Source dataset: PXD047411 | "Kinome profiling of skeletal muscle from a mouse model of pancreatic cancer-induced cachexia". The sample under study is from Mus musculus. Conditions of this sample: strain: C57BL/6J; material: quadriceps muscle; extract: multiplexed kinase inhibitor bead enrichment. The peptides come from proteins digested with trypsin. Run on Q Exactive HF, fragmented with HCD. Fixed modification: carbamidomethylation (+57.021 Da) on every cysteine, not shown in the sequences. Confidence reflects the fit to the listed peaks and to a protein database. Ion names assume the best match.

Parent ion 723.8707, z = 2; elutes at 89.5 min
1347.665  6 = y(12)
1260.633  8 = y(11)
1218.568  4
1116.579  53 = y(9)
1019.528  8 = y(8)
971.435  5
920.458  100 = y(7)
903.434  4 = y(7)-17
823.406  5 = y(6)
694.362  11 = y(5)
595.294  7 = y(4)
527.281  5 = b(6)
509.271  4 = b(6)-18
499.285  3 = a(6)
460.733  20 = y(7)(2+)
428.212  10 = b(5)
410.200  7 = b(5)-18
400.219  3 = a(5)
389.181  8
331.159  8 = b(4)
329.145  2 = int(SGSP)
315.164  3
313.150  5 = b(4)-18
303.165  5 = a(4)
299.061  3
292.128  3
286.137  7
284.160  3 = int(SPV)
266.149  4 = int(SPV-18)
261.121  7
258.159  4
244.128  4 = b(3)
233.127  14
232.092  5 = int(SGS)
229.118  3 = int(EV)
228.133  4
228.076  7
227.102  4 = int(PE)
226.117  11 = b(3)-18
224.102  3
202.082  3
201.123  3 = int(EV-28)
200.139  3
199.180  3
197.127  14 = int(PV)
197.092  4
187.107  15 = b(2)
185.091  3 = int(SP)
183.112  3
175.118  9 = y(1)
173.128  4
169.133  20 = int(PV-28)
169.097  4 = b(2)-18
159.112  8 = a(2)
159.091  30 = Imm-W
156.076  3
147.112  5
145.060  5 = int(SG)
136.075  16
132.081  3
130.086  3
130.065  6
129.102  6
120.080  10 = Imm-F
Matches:
* VSGSPVPEVSWFR - 99%
Modifications: none; Formula: C67H99N17O19; Theoretical neutral mass: 1445.7303 Da; Bonds covered: 10 of 12; From protein: Titin (Ttn, A2ASS6); Protein positions: 29-41; Protein's organism: Mus musculus; Stretches of unproven order: S10-F12